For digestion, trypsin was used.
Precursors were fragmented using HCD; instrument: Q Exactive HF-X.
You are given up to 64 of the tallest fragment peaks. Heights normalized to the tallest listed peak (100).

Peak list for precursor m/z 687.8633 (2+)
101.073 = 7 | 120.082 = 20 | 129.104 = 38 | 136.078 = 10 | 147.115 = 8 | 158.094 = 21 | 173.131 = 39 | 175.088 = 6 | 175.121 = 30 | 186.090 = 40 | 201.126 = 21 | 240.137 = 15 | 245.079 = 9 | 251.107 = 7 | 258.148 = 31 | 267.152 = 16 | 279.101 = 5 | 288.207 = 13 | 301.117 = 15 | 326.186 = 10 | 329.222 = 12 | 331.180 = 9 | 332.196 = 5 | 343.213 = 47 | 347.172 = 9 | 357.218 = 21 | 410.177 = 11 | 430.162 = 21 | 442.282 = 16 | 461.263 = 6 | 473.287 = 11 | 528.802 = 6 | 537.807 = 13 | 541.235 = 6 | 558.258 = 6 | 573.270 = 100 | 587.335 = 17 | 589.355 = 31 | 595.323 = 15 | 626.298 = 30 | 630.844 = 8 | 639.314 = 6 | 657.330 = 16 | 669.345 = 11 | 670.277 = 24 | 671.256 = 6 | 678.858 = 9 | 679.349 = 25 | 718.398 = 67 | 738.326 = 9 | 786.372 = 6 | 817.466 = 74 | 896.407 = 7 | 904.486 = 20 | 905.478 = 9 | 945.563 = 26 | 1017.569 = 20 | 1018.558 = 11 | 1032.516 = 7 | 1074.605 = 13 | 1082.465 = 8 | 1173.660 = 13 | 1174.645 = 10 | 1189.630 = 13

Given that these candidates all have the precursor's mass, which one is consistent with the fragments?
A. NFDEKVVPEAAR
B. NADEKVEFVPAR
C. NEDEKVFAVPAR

B; NADEKVEFVPAR.

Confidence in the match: 0.99
Ions assigned: {"y1": 175.121, "y3": 343.213, "y4": 442.282, "y5": 589.355, "y6": 718.398, "y7": 817.466, "y8": 945.563, "y8++": 473.287, "y9": 1074.605, "y9++": 537.807, "y10": 1189.630, "y10++": 595.323, "y11++": 630.844, "b2": 186.090, "b3": 301.117, "b4": 430.162, "b5": 558.258, "b6": 657.330, "b7": 786.372, "b9": 1032.516, "y3-NH3": 326.186, "y9-H2O++": 528.802, "b5-NH3": 541.235, "b6-H2O": 639.314, "a2": 158.094, "precursor-H2O++": 678.858, "precursor-NH3++": 679.349, "internal EK-H2O": 240.137, "internal DE": 245.079, "internal EK": 258.148, "internal EKV": 357.218, "immonium F": 120.082}